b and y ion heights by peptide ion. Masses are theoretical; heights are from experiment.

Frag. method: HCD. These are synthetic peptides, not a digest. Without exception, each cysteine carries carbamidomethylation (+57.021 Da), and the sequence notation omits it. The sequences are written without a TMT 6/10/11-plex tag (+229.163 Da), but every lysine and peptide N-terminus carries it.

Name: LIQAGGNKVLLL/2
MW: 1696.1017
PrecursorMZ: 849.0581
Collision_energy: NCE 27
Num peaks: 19
343.25 21 b1
456.34 22 b2
457.34 3 y4
584.40 13 b3
620.89 10 b8++
621.39 4 y10++
655.43 10 b4
670.43 45 b9++
677.93 1 y11++
712.46 3 b5
726.97 73 b10++
783.51 100 b11++
814.60 1 y5
883.52 1 b7
985.66 1 y7
1042.68 6 y8
1113.72 5 y9
1241.78 5 y10
1354.86 3 y11

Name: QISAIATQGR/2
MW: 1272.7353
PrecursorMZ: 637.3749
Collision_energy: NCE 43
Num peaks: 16
175.12 48 y1
232.14 15 y2
358.23 100 b1
360.20 10 y3
461.25 9 y4
471.31 24 b2
532.28 13 y5
558.34 36 b3
629.38 69 b4
645.37 7 y6
716.40 8 y7
742.47 30 b5
803.44 22 y8
813.50 14 b6
914.55 3 b7
916.52 17 y9

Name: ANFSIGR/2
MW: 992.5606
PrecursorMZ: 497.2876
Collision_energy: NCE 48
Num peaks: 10
175.12 66 y1
232.14 18 y2
301.21 33 b1
345.22 10 y3
415.25 100 b2
432.26 12 y4
562.32 60 b3
579.32 9 y5
649.35 39 b4
693.37 6 y6

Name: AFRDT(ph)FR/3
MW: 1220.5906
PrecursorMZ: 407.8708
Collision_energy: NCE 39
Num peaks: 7
175.12 91 y1
301.21 100 b1
302.69 32 b3++
322.19 60 y2
360.21 60 b4++
448.28 42 b2
604.38 2 b3

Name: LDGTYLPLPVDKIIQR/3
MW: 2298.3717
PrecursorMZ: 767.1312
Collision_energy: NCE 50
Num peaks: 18
175.12 29 y1
303.18 8 y2
343.25 24 b1
416.26 7 y3
443.81 4 y5++
458.28 54 b2
515.30 38 b3
529.35 5 y4
616.35 100 b4
779.41 60 b5
886.60 17 y5
892.50 15 b6
1001.63 3 y6
1100.70 2 y7
1102.63 1 b8
1197.75 9 y8
1310.84 1 y9
1407.89 4 y10

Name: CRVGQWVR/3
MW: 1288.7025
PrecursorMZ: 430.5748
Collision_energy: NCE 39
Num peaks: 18
175.12 100 y1
273.65 23 b2++
274.19 20 y2
323.19 2 b3++
351.70 8 b4++
390.20 20 b1
415.73 61 b5++
450.76 6 y7++
460.27 40 y3
508.77 38 b6++
546.30 2 b2
558.30 15 b7++
588.33 16 y4
645.35 53 y5
702.39 4 b4
744.42 19 y6
830.45 9 b5
1016.53 2 b6